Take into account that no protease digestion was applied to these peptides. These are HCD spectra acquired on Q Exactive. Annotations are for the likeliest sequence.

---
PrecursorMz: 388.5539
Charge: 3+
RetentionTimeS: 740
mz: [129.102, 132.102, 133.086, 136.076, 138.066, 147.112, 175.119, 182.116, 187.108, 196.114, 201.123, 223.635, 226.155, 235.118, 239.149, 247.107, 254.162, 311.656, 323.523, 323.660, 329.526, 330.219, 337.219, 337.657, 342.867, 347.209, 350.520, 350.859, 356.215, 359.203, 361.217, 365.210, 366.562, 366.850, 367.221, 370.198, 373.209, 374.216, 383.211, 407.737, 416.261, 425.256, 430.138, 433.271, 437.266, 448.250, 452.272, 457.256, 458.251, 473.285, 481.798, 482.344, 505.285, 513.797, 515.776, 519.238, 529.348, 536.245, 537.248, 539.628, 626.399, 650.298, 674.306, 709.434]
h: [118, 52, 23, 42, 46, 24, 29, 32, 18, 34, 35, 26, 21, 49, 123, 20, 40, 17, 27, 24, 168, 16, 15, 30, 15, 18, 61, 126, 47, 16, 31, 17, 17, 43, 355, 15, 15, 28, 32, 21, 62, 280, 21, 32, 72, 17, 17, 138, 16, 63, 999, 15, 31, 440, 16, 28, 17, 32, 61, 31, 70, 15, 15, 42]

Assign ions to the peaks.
{"132.10": "y1+", "416.26": "y3+", "529.35": "y4+", "626.40": "y5+", "513.80": "y8++", "342.87": "y8+++", "235.12": "b2+", "196.11": "b3++", "709.43": "y6-CH4SO+", "481.80": "y8-CH4SO++", "505.29": "y8-NH3++", "373.21": "b3-H2O+", "187.11": "b3-H2O++", "367.22": "precursor-CH4SO+++"}

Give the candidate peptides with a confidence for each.
HPRM[Oxidation]PLQRL, 0.99